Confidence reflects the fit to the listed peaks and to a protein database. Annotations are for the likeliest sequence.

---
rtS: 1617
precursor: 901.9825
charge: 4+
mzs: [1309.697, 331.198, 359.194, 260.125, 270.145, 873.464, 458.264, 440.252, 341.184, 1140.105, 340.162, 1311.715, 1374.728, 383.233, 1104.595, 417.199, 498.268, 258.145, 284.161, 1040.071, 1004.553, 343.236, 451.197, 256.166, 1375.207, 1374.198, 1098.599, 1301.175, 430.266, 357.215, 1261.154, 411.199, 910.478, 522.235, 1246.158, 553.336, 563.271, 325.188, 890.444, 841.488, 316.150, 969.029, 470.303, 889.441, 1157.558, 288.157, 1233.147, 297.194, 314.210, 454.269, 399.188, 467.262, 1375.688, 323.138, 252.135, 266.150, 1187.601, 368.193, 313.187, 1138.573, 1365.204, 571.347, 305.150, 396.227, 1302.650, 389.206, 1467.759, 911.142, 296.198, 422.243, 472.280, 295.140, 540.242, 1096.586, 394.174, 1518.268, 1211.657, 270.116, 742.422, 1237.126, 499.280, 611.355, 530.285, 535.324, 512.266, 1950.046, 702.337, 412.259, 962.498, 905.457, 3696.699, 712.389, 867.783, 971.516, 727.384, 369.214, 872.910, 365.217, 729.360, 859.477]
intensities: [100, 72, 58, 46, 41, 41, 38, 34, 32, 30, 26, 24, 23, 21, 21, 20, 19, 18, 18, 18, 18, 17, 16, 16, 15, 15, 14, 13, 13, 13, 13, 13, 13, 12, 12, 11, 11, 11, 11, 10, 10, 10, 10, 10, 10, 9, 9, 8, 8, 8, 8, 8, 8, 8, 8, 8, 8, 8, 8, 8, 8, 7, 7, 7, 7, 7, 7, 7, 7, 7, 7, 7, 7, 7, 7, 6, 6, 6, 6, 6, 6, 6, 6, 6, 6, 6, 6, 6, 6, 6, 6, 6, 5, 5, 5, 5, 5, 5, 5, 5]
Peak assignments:
ion	m/z
y3+ +PVK	343.236
y4+ +E	472.280
y6+ +NR	742.422
y7+ +V	841.488
y9+ +QE	1098.599
y10+ +I	1211.657
y17++	969.029
y18++ +A	1004.553
y19++ +A	1040.071
y20++ +E	1104.595
y21++ +A	1140.105
y24++ +GGQ	1261.154
y25++ +P	1309.697
y25+++	873.464
y26++ +E	1374.198
b3+ +TTG	260.125
b4+ +V	359.194
b5+ +V	458.264
b6+ +I	571.347
y4-H2O+	454.269
y5-NH3+	611.355
y25-NH3++	1301.175
y26-H2O++	1365.204
b4-H2O+	341.184
b5-H2O+	440.252
b6-H2O+	553.336
a4+	331.198
a5+	430.266
internal GVV	256.166
internal TGV	258.145
internal TSV-H2O	270.145
internal TSV	288.157
internal VIT-H2O	296.198
internal AAGL	313.187
internal VIT	314.210
internal SVE	316.150
internal PGGQ	340.162
internal TGVV	357.215
internal PGGQA	411.199
internal TSVE	417.199
internal PGGQAE	540.242
Proposed peptide: TTGVVITSVEPGGQAEAAGLQRGDVIQEVNREPVK
Confidence: 99%
Elemental formula: C153H258N46O54; Monoisotopic mass: 3603.8857 Da; Error: +4.2 ppm; Explained intensity: 63%; Bonds covered: 18 of 34; Protein match: Putative periplasmic serine endoprotease DegP-like (htrA, A0A0K2GGK4); Neutral mass: 3603.901 Da; Stretches of unproven order: T1-G3, T7-V9, G12-Q14, G19-V25, Q27-E28, N30-R31, P33-K35

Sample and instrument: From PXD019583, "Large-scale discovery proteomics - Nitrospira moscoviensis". The sample material stems from Nitrospira moscoviensis. Experimental condition: strain: M-1; genome: NZ_CP011801.1; material: cells; medium: NOB mineral salts medium with nitrite; setting: membrane bioreactor, steady state; extract: membrane protein fraction (DDM solubilised). The proteins underwent trypsin digestion. Instrument of acquisition: Q Exactive.